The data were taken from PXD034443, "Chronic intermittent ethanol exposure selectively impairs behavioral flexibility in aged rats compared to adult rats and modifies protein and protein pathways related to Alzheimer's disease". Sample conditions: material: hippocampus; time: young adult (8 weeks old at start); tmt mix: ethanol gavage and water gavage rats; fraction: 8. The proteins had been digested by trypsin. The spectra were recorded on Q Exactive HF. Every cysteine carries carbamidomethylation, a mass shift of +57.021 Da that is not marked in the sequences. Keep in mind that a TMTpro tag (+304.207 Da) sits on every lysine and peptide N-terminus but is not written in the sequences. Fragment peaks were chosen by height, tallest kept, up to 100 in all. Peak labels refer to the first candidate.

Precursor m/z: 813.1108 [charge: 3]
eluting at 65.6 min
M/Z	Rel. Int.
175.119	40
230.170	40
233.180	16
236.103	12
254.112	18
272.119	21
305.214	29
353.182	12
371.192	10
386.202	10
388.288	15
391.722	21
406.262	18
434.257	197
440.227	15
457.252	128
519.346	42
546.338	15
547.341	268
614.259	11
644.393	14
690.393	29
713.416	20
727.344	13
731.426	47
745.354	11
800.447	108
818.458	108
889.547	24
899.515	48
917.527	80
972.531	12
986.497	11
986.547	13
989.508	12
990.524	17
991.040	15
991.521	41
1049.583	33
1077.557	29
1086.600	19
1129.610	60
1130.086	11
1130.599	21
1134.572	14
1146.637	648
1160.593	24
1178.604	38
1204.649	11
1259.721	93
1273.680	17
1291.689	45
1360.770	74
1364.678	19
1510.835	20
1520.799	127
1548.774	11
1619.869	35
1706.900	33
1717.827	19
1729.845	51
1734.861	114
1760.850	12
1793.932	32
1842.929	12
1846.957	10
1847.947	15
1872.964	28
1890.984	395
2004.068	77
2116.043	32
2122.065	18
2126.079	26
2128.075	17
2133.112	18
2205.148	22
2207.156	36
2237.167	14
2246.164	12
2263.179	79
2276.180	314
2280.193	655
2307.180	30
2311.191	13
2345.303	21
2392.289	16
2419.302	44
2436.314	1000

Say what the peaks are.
{"y1 +R": 175.119, "y4 +PGQ": 457.252, "y5 +K": 889.547, "y6 +C": 1049.583, "y7 +P": 1146.637, "y8 +L": 1259.721, "y9 +T": 1360.770, "y10 +C": 1520.799, "y11 +V": 1619.869, "y12 +S": 1706.900, "y13 +S": 1793.932, "y14 +P": 1890.984, "y15 +I": 2004.068, "b1 +E": 434.257, "b2 +I": 547.341, "b3 +P": 644.393, "b4 +S": 731.426, "b5 +S": 818.458, "b6 +V": 917.527, "b7 +C": 1077.557, "b8 +T": 1178.604, "b9 +L": 1291.689, "b11 +PC": 1548.774, "b12^2 +K": 991.040, "y4-17": 440.227, "y7-17": 1129.610, "y14-18": 1872.964, "b4-18": 713.416, "b5-18": 800.447, "b6-18": 899.515, "b8-18": 1160.593, "b9-18": 1273.680, "b15-17": 2246.164, "a1": 406.262, "a2": 519.346, "int(PSSV)": 371.192, "int(PCK)": 690.393, "int(PCKPGQ)": 972.531, "intact tag": 305.214}

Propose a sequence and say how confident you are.
EIPSSVCTLPCKPGQR (prob. 0.99)

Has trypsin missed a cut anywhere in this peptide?
It has none.

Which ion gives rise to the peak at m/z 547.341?
Peak at m/z 547.341, assigned b2: the first 2 residues (EI), charge 1+.

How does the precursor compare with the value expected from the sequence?
With a calculated m/z of 813.1111, the error comes to -0.4 ppm.